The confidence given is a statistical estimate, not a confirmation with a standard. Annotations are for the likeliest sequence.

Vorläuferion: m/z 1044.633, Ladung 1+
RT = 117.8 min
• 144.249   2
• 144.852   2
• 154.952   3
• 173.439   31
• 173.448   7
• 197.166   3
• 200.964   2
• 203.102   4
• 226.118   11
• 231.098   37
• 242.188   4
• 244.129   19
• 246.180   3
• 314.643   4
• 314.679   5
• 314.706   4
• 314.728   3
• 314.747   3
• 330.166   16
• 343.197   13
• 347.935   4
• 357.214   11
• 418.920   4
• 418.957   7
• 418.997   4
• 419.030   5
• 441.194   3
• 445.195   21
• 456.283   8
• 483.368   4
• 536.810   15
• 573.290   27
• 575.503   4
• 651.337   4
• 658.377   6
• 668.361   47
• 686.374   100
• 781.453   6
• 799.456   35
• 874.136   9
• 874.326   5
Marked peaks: 203.102 -> a2+ | 231.098 -> b2+ | 242.188 -> KI internal | 244.129 -> DK internal | 246.180 -> y2+ | 330.166 -> b3+ | 343.197 -> VDK internal | 357.214 -> DKI internal | 445.195 -> b4+ | 456.283 -> VDKI internal | 483.368 -> KILK internal | 573.290 -> b5+ | 658.377 -> a6+ | 668.361 -> b6-H2O+ | 686.374 -> b6+ | 781.453 -> b7-H2O+ | 799.456 -> b7+
Match: TEVDKILKV [99%]
Modified residues: none
Theoretical neutral mass: 1043.6227 Da
Share of listed intensity explained: 71%
Source protein: Probable ATP-dependent RNA helicase DDX47 (DDX47, Q9H0S4)
Organism: Homo sapiens
Observed mass: 1043.626 Da

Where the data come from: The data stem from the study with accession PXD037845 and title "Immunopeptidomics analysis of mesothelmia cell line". Material from Homo sapiens was analysed. Protease digestion: not performed. Run on Orbitrap Fusion.